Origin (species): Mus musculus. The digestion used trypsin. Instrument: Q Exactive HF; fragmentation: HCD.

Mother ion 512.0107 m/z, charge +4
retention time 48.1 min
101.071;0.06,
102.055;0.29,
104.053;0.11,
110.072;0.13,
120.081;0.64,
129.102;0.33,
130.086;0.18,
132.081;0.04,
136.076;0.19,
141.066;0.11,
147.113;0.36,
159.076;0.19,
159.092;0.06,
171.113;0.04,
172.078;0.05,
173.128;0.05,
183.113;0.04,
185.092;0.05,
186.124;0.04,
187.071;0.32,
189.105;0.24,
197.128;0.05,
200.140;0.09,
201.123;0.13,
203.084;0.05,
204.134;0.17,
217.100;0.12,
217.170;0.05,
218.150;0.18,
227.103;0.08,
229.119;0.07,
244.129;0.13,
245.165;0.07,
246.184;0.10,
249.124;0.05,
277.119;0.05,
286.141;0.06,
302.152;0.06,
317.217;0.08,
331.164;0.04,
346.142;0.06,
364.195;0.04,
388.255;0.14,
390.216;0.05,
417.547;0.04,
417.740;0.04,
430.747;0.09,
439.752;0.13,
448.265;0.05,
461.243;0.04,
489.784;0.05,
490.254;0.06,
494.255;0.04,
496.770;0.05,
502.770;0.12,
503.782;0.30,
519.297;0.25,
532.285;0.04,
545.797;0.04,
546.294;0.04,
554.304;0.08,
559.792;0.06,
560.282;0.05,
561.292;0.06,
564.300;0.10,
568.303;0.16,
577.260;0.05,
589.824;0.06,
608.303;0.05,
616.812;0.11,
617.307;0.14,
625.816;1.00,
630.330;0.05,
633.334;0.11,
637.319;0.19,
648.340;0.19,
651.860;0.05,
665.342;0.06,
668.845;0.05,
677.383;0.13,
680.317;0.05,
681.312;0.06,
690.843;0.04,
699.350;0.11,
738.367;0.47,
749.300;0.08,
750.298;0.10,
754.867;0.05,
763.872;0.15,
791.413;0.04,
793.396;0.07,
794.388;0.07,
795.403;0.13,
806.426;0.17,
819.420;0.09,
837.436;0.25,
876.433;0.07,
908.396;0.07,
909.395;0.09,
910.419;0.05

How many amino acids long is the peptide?
Number of residues: 17.

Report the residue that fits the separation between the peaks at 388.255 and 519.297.
The spacing of 131.042 matches methionine (M), whose residue mass is 131.040.

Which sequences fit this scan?
1. ERRVHVTQEDFEMAVAK [99%]

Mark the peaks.
- immonium Q, 101.071
- a1, 102.055
- immonium M, 104.053
- immonium H, 110.072
- immonium F, 120.081
- y1-H2O, 129.102
- y1-NH3, 130.086
- y1, 147.113
- int. AV, 171.113
- y2-H2O, 200.140
- y2-NH3, 201.123
- int. MA, 203.084
- y2, 218.150
- int. FE-CO, 249.124
- int. FE, 277.119
- int. MAV, 302.152
- y3, 317.217
- y4, 388.255
- b10^3, 417.547
- b7-H2O^2, 430.747
- b7^2, 439.752
- b8^2, 503.782
- y5, 519.297
- b9-NH3^2, 559.792
- b9^2, 568.303
- b10-H2O^2, 616.812
- b10-NH3^2, 617.307
- b10^2, 625.816
- y6-H2O, 630.330
- y6, 648.340
- b11-NH3^2, 690.843
- b11^2, 699.350
- b12-H2O^2, 754.867
- b12^2, 763.872
- y14-H2O^2, 793.396
- y7, 795.403
Apparently also in the isolation window: CIELSSGSVK (2+, m/z 511.76): b2 217.100, y2 246.184, b3 346.142, y6 564.300, y7 677.383, y8 806.426